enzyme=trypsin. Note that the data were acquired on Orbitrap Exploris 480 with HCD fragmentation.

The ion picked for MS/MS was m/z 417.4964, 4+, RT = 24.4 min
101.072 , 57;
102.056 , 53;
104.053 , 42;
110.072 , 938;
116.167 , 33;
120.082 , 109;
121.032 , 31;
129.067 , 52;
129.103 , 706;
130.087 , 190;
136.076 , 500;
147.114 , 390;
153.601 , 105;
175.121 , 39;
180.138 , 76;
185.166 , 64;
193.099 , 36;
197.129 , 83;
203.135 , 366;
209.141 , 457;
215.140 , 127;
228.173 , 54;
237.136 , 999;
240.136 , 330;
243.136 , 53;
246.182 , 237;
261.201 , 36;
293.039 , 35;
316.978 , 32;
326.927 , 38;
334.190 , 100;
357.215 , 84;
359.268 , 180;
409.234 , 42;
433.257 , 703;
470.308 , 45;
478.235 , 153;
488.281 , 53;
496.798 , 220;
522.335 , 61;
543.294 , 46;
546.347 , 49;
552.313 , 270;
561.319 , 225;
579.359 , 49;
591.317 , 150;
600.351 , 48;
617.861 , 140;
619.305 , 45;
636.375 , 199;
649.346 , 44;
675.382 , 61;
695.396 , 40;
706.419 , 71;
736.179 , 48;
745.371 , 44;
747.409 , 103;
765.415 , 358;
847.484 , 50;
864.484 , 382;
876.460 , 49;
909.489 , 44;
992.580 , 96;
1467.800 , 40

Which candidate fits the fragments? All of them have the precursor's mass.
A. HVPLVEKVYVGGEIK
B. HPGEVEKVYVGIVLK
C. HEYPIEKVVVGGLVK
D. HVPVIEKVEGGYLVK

D, which is HVPVIEKVEGGYLVK. The number of matched b and y ions is 10 for A, 4 for B, 4 for C and 18 for D.

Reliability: 0.99
Fragment ions: 102.056 is Imm-E | 110.072 is Imm-H | 129.103 is y1-H2O | 130.087 is y1-NH3 | 136.076 is Imm-Y | 147.114 is y1 | 180.138 is y3²⁺ | 197.129 is internal-VP | 209.141 is a2 | 215.140 is internal-IE-CO | 228.173 is y2-H2O | 237.136 is b2 | 243.136 is internal-IE | 246.182 is y2 | 334.190 is b3 | 357.215 is internal-EKV | 359.268 is y3 | 433.257 is b4 | 488.281 is y9-NH3²⁺ | 496.798 is y9²⁺ | 522.335 is y4 | 546.347 is b5 | 552.313 is y10-H2O²⁺ | 561.319 is y10²⁺ | 579.359 is y5 | 617.861 is y11²⁺ | 636.375 is y6 | 675.382 is b6 | 747.409 is y7-H2O | 765.415 is y7 | 864.484 is y8 | 992.580 is y9